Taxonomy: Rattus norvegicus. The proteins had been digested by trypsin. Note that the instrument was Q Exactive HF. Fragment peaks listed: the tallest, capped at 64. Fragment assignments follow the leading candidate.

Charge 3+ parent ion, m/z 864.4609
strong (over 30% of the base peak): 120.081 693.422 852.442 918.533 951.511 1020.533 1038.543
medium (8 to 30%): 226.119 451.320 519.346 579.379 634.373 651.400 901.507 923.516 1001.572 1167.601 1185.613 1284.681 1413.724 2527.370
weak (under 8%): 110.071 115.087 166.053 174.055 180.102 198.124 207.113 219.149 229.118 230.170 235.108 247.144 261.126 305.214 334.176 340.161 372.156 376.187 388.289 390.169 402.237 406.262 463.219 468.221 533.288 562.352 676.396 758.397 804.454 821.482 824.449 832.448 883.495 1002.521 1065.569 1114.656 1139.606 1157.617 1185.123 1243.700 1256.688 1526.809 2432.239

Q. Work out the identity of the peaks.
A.
451.320 y(1) +K[+304.2071]
579.379 y(2) +Q
693.422 y(3) +N
821.482 y(4) +Q
918.533 y(5) +P
1065.569 y(6) +M[+15.9949]
533.288 y(6) 2+
406.262 b(1) +[+304.2071]-T
519.346 b(2) +I
634.373 b(3) +D
852.442 b(4) +W[+31.9898]
951.511 b(5) +V
1038.543 b(6) +S
1185.613 b(7) +F
1284.681 b(8) +V
1413.724 b(9) +E
1526.809 b(10) +I
562.352 y(2)-NH3
676.396 y(3)-NH3
804.454 y(4)-NH3
901.507 y(5)-NH3
1001.572 y(6)-CH4SO
1114.656 y(7)-CH4SO
1243.700 y(8)-CH4SO
1020.533 b(6)-H2O
1167.601 b(7)-H2O
824.449 a(4)
923.516 a(5)
1157.617 a(7)
1256.688 a(8)
198.124 int. PQ-CO
207.113 int. SF-CO
219.149 int. FV-CO
226.119 int. PQ
229.118 int. ID
235.108 int. SF
247.144 int. FV
261.126 int. IM[+15.9949]
334.176 int. VSF
340.161 int. PQN
372.156 int. EIM[+15.9949]-H2O
376.187 int. FVE
390.169 int. EIM[+15.9949]
463.219 int. SFVE
468.221 int. PQNQ
120.081 imm F
305.214 cleaved tag

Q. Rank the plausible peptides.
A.
1) [+304.2071]-TIDW[+31.9898]VSFVEIM[+15.9949]PQNQK[+304.2071], probability 90%

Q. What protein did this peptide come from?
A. ATP synthase peripheral stalk subunit d, mitochondrial (Atp5pd, P31399), residues 10 to 25; number of other genes with the same peptide: 1.

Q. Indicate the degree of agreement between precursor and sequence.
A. Using the theoretical m/z of 864.4605, one obtains an error of +0.4 ppm.

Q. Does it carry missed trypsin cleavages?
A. There are none.